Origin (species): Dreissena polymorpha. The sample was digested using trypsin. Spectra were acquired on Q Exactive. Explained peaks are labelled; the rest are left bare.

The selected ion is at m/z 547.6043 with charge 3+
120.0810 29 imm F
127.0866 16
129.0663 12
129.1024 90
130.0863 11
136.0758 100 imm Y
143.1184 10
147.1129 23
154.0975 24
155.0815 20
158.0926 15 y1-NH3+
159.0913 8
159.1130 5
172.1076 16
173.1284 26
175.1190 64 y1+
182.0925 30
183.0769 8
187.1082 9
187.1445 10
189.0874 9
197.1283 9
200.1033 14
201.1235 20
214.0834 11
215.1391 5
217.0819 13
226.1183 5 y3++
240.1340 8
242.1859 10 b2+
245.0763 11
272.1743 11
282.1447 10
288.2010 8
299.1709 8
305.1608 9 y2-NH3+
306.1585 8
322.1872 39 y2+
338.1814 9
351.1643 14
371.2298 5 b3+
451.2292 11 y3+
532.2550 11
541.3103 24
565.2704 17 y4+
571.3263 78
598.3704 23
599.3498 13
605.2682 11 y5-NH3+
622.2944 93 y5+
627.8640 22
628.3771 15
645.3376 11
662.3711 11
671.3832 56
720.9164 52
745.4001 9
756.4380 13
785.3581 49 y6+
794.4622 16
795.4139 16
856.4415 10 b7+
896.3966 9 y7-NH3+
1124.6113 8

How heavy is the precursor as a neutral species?
Evaluating 3 × (m/z − 1.00728) gives 1639.791 Da.

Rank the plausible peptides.
IKELDEQYGNEFR, secure

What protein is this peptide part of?
Protein kinase domain-containing protein (DPMN_067471, A0A9D4BTK8), residues 1244 to 1256.

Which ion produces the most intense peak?
The m/z 136.0758 peak is imm Y, meaning the immonium ion of tyrosine.

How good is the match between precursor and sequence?
The m/z should be 547.6020 in theory, so the error is +4.2 ppm.

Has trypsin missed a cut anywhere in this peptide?
Yes, 1; the enzyme did not cut after K2.